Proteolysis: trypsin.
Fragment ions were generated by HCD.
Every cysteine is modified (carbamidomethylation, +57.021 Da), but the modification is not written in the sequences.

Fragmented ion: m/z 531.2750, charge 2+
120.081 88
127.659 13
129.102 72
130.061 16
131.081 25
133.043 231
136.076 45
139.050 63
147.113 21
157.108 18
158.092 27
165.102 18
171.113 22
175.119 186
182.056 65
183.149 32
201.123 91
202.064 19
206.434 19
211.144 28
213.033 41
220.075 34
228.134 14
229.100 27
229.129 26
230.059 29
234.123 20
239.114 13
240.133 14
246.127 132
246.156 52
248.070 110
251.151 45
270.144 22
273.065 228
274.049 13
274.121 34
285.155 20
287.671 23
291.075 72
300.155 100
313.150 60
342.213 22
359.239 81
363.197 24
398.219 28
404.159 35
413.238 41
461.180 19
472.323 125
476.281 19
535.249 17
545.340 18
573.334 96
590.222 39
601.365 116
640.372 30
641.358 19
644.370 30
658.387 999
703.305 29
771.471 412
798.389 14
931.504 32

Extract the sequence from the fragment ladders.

The precursor ion (m/z 531.2750, charge 2+) has a neutral mass of 1060.535 Da.

In the y series, reading runs from the C-terminus and begins at water plus a proton (19.018):
y1 175.119: +156.101 = R
y2 246.156: +71.037 = A
y3 359.239: +113.083 = L/I
y4 472.323: +113.084 = L/I
y5 601.365: +129.042 = E
y6 658.387: +57.022 = G
y7 771.471: +113.084 = L/I
y8 931.504: +160.033 = C(+57.02)
From the final y ion to the full peptide (MH+): 130.04 = S with the terminal +43.01

Here is the b series, read from the N-terminus and starting from a proton (1.007):
b? 291.075: +290.068 = a gap, left open
b? 404.159: +113.084 = L/I
b? 461.180: +57.021 = G
b? 590.222: +129.042 = E
b? 703.305: +113.083 = L/I
From the last b ion up to MH+ less water: 340.23 = a gap, left open

So the match is (carb)-SCIGEILAR, and its mass works out to 1060.534 Da. Caveat: nothing in these steps tells L from I.

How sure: very strong
Annotation:
y_1: 175.119
y_2: 246.156
y_3: 359.239
y_4: 472.323
y_5: 601.365
y_6: 658.387
y_7: 771.471
y_8: 931.504
b_2: 291.075
b_3: 404.159
b_4: 461.180
b_5: 590.222
b_6: 703.305
y_1-H2O: 157.108
y_1-NH3: 158.092
y_2-NH3: 229.129
y_3-NH3: 342.213
y_6-H2O: 640.372
y_6-NH3: 641.358
b_2-H2O: 273.065
int(IG): 171.113
int(CI-CO): 246.127
int(CI): 274.121
int(IGE): 300.155
int(IGEI): 413.238
Imm-C(cam): 133.043